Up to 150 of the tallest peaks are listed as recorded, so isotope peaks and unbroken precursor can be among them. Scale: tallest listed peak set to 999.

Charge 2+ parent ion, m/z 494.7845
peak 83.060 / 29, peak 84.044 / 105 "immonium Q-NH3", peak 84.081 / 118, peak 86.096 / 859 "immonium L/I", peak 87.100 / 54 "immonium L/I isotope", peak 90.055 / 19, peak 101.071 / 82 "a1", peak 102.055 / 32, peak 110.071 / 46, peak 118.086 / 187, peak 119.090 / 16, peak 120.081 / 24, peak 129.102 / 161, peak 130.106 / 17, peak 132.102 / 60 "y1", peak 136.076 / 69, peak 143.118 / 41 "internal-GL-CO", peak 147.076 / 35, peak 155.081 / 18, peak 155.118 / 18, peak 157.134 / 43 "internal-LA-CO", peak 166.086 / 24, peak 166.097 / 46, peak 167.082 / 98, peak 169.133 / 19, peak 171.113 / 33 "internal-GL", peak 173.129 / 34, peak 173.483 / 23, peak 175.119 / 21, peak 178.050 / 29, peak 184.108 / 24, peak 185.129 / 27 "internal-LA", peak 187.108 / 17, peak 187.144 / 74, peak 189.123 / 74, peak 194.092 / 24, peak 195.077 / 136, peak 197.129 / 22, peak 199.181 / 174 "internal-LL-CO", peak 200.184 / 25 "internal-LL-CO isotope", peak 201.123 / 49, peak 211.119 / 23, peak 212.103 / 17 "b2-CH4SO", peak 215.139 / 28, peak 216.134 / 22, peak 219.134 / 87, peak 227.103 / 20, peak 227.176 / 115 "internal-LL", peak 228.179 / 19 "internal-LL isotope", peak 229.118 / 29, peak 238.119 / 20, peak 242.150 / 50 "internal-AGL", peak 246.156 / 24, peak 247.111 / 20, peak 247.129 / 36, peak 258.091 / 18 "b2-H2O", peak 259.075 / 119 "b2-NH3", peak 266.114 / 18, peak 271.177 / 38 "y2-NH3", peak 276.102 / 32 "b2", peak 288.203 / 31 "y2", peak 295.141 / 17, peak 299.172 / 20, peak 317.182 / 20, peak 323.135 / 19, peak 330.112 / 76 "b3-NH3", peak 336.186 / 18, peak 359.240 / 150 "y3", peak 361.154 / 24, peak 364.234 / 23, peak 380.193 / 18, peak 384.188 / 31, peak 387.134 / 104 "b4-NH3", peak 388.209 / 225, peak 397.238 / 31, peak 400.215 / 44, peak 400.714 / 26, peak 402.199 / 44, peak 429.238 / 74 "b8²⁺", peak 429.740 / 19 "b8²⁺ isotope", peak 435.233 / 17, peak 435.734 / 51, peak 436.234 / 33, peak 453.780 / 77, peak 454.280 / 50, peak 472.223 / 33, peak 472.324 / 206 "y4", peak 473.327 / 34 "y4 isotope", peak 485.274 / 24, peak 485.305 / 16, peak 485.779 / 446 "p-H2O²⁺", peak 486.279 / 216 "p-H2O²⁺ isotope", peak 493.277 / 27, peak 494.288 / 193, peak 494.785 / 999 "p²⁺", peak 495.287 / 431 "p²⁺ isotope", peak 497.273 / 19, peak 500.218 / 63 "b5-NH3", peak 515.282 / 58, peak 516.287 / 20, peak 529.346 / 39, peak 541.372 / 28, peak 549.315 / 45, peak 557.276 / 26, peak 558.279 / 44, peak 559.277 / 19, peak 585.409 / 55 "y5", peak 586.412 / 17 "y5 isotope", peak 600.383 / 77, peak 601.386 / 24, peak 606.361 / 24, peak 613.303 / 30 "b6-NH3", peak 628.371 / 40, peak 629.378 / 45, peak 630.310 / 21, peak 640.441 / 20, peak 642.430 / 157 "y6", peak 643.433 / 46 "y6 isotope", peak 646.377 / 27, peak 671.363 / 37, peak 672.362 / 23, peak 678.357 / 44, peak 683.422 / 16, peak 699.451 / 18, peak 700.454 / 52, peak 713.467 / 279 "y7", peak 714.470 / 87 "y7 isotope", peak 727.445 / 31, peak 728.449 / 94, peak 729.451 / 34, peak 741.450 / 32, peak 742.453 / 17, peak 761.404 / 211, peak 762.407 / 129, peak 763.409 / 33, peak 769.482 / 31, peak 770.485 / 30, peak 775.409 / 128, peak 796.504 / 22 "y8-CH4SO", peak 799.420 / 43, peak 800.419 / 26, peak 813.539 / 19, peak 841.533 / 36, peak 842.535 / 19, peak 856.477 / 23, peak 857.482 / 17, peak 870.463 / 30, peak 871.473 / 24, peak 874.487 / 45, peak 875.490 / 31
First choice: QM(ox)AGLLARL
Conf.: very strong, 99%
Lower-ranked matches: none close
PTMs: oxidation on M2
Backbone bonds with an ion: 7 of 8
Taxon: Homo sapiens
Neutral mass: 987.554 Da

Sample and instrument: The sample under study is from Homo sapiens. The study characterises the HLA class I immunopeptidome of an Ewing sarcoma cell line expressing HLA-A*02:01 to find presented epitopes of the tumour-associated antigen LOXHD1. Cells were analysed before and after interferon gamma exposure, and the eluted peptides were fractionated into pools before LC-MS. Recorded for this sample: run type: fraction series; strain: SK-N-MC expressing HLA-A*02:01; material: cells; health: Ewing sarcoma; treatment: interferon gamma; dose: 100 IU/mL; time: 24 h; extract: HLA class I peptides (bb7.2 immunoprecipitation); fraction: 10. No protease digestion was performed before the peptides were measured. MS2 spectra: HCD, acquired on Orbitrap Fusion.